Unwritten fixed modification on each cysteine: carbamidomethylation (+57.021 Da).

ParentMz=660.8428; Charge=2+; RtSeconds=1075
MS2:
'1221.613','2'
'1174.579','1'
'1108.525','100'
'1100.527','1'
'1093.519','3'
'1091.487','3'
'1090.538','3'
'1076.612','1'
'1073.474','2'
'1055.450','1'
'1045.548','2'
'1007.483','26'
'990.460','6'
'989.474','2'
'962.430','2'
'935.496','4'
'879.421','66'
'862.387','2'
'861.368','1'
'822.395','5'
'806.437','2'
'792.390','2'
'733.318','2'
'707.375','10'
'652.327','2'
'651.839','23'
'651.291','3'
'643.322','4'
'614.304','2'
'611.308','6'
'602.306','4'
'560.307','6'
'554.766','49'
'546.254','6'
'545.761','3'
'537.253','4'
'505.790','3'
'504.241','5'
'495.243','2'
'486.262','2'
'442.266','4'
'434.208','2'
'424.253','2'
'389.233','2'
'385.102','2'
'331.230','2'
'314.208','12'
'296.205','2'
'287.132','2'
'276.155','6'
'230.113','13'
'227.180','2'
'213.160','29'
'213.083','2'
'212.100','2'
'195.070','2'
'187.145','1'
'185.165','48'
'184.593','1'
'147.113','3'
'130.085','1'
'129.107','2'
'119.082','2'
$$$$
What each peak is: 147.113 is y1 +K; 276.155 is y2 +E; 389.233 is y3 +L; 560.307 is y5 +GN; 707.375 is y6 +F; 822.395 is y7 +D; 879.421 is y8 +G; 1007.483 is y9 +Q; 504.241 is y9++; 1108.525 is y10 +T; 554.766 is y10++; 1221.613 is y11 +I; 611.308 is y11++; 213.160 is b2 +VI; 314.208 is b3 +T; 442.266 is b4 +Q; 614.304 is b6 +GD; 1045.548 is b10; 1174.579 is b11 +E; 130.085 is y1-NH3; 486.262 is y4-NH3; 862.387 is y8-NH3; 989.474 is y9-H2O; 990.460 is y9-NH3; 495.243 is y9-H2O++; 1091.487 is y10-NH3; 545.761 is y10-H2O++; 546.254 is y10-NH3++; 602.306 is y11-H2O++; 424.253 is b4-H2O; 185.165 is a2; 651.839 is parent-H2O++; 652.327 is parent-NH3++; 230.113 is internal TQ
Peptide candidates: {"VITQGDFGNLEK": 0.99}
PTMs: none
Chemical formula: C58H93N15O20
Mass error: -0.8 ppm
Measured neutral mass: 1319.671 Da
Stretches of unproven order: G8-N9

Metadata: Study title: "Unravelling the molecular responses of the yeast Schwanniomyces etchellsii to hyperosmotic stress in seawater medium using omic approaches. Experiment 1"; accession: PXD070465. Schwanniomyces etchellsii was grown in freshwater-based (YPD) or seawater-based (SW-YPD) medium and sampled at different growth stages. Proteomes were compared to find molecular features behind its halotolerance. Experimental condition: organism: Schwanniomyces etchellsii; strain: CECT 11406; material: yeast cells. Cleavage enzyme: trypsin. The peptides were measured on TripleTOF 6600+.